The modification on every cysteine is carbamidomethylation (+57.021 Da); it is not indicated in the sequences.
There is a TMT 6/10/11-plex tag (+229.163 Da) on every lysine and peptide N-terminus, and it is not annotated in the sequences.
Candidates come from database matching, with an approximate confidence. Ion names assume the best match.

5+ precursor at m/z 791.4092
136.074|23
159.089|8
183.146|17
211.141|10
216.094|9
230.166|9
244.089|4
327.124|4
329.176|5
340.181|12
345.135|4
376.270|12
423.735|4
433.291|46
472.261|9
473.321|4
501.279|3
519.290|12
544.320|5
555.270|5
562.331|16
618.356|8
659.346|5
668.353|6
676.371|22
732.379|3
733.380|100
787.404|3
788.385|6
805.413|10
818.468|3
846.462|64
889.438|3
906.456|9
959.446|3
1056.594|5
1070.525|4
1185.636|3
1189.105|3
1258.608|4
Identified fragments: {"136.074": "Y immonium", "159.089": "W immonium", "183.146": "LP-CO internal", "211.141": "LP internal", "216.094": "SQ internal", "230.166": "whole tag", "244.089": "EN internal", "327.124": "ESQ-H2O internal", "329.176": "SQL internal", "340.181": "PIE internal", "345.135": "ESQ internal", "376.270": "y1", "433.291": "y2", "501.279": "b3-H2O", "519.290": "b3", "544.320": "y3-H2O", "555.270": "PIESQ internal", "562.331": "y3", "618.356": "b4", "659.346": "y4-NH3", "668.353": "PIESQL internal", "676.371": "y4", "733.380": "b5", "787.404": "y5-H2O", "788.385": "y5-NH3", "805.413": "y5", "818.468": "a6", "846.462": "b6", "889.438": "y6-NH3", "906.456": "y6", "1056.594": "b8", "1185.636": "b9"}
Best match: TSTVDLPIESQLLWQLDREM(ox)LGLYTENEGK (90%)
Theoretical neutral mass: 3952.0545 Da
Error: -11.4 ppm
Share of listed intensity explained: 93%
Bond coverage: 12 of 29
Protein: Heat shock 70 kDa protein 4 (Hspa4, Q571M2)
Organism: Mus musculus

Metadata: The sample originates from Mus musculus. Experimental condition: run type: fraction series; material: striatum; mixed conditions: vehicle + L-dopa and sitagliptin + L-dopa; fraction: fraction 01. The proteins had been digested by trypsin. Acquisition details: instrument Orbitrap Exploris 240, fragmentation HCD.